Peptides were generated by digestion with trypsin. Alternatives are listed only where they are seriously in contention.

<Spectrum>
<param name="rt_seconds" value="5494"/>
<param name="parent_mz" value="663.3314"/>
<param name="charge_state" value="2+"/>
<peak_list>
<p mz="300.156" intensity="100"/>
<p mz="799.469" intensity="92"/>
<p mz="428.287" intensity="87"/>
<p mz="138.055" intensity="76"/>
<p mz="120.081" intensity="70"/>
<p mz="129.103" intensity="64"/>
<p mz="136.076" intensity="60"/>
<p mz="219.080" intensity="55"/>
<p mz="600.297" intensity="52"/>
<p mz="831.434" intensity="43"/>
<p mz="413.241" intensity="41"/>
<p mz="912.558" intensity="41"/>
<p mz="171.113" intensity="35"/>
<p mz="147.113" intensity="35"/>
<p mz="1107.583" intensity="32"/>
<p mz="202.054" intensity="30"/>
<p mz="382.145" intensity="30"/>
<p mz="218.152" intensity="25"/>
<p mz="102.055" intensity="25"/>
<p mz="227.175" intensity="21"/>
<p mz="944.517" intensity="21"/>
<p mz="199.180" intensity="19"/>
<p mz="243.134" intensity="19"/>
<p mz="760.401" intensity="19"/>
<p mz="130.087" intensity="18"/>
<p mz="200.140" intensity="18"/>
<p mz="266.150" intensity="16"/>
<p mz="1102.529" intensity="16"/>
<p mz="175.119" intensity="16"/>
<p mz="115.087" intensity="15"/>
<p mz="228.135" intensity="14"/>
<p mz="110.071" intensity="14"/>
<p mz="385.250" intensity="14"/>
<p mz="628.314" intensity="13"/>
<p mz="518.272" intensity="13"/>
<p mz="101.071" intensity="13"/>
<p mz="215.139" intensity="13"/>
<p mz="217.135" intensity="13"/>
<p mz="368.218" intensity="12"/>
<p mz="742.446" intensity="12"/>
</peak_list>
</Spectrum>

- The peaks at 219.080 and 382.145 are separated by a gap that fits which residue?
  The two peaks differ by 163.065; this matches tyrosine (Y), residue mass 163.063.

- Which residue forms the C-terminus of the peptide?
  Lysine, i.e. K.

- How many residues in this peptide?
  The peptide is 11 residues long.

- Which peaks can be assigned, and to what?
  y1 +K at 147.113, y2 +A at 218.152, y4 +NW at 518.272, y6 +LE at 760.401, y7 +A at 831.434, y8 +L at 944.517, y9 +Y at 1107.583, b2 +AM[Oxidation] at 219.080, b3 +Y at 382.145, y1-18 at 129.103, y1-17 at 130.087, y2-18 at 200.140, immonium E at 102.055, immonium Y at 136.076

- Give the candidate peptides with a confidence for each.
  #1 AM[Oxidation]YLALENWAK (almost certain, 99%)

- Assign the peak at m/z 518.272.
  The m/z 518.272 peak is y4, meaning the last 4 residues (NWAK), charge 1+.

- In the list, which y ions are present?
  y1, y2, y4, y6, y7, y8 and y9.